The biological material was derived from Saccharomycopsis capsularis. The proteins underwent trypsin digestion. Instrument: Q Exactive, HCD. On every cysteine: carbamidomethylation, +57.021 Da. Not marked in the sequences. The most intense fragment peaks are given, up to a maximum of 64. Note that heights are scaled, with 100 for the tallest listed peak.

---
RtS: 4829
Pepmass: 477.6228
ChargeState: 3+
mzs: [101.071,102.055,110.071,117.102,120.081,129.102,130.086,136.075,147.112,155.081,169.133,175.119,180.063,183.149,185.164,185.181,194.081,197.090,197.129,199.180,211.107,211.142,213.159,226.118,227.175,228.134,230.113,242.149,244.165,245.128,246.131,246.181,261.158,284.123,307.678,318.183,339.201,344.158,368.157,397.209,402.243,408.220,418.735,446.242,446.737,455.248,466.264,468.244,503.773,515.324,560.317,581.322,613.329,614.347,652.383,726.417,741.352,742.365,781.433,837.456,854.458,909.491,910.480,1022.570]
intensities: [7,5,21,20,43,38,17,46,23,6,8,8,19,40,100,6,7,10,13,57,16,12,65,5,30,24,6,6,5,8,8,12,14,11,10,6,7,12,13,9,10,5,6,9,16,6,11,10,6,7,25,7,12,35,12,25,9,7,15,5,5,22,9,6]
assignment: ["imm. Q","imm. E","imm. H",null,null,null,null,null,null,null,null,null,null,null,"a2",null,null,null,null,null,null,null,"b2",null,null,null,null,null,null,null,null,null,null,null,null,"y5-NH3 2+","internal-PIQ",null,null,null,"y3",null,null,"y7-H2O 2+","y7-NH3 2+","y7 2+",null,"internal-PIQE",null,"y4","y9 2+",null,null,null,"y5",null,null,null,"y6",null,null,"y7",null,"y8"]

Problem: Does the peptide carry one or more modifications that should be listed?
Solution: No, none to report.

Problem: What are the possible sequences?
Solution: {"VLVPIQEHINRL": 0.99}